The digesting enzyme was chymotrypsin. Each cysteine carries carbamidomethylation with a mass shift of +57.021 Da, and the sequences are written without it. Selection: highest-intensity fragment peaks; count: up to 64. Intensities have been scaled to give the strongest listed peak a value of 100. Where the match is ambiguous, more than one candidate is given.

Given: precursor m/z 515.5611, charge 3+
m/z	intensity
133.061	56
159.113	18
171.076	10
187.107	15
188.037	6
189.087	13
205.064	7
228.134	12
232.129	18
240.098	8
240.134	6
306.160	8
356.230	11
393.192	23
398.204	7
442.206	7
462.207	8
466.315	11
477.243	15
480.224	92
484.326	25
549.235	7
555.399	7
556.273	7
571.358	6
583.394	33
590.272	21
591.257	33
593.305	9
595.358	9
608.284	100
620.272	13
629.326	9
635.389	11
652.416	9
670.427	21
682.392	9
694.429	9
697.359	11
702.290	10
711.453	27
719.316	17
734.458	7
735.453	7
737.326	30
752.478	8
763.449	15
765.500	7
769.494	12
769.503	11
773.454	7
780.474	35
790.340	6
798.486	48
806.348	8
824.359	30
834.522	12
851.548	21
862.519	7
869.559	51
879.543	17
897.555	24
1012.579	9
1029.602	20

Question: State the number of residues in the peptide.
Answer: 14 residues long.

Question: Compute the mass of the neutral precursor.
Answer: 1543.661 Da, calculated as (m/z − 1.00728) × 3.

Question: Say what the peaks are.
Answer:
205.06: b2
306.16: y2
393.19: y3
398.20: b4-64
462.21: b4
480.22: y4
549.24: b5
556.27: b6-64
590.27: y5-18
591.26: y5-17
608.28: y5
620.27: b6
719.32: y6-18
737.33: y6
790.34: b8-18
806.35: y7-18
824.36: y7

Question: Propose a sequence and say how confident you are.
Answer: GM[Oxidation]KESATSEQSSRM (very strong, 99%)

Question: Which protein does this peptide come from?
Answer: F-ATPase gamma subunit (CELE_Y69A2AR.18, Q95XJ0), residues 243 to 256.